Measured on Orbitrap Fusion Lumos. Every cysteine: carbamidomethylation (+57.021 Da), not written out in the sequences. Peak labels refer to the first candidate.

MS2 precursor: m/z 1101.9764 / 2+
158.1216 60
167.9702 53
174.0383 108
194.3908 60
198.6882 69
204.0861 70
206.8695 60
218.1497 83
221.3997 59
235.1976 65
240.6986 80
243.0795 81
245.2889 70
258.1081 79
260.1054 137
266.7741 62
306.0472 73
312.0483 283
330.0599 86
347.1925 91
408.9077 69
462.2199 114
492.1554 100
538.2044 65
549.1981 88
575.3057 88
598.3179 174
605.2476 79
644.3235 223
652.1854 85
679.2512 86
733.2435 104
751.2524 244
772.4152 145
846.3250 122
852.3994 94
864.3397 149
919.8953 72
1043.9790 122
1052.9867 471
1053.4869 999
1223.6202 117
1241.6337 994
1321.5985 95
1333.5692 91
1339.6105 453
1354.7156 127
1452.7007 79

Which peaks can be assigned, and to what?
1053.4869 = p-H3PO4++ 13C; 1241.6337 = y12-H3PO4; 1052.9867 = p-H3PO4++; 1339.6105 = y12; 751.2524 = b7; 644.3235 = y6-H3PO4; 598.3179 = internal-PGSDIK; 864.3397 = b8; 772.4152 = y7-H3PO4; 260.1054 = b2; 1354.7156 = y13-H3PO4; 846.3250 = b8-H2O; 462.2199 = y4; 733.2435 = b7-H2O; 1321.5985 = y12-H2O; 347.1925 = y3; 1333.5692 = b13; 575.3057 = y5; 549.1981 = b5; 218.1497 = y2; 1452.7007 = y13

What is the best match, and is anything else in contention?
VCSSDSDLPGSDIKS(ph)LDEAK, confident, 98%